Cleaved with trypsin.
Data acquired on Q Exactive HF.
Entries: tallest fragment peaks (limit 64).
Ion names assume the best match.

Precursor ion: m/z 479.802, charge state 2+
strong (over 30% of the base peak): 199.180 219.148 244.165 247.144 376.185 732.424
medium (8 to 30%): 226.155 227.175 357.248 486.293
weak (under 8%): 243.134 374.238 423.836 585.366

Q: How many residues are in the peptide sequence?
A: 8 residues.

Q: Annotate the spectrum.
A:
244.165	y2 +PK
357.248	y3 +L
486.293	y4 +E
585.366	y5 +V
732.424	y6 +F
227.175	b2 +LI
374.238	b3 +F
226.155	y2-H2O
199.180	a2
219.148	internal FV-CO
243.134	internal EL
247.144	internal FV
376.185	internal FVE

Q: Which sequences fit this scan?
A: LIFVELPK (confidence 0.99)

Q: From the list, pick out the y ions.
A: y2, y3, y4, y5 and y6.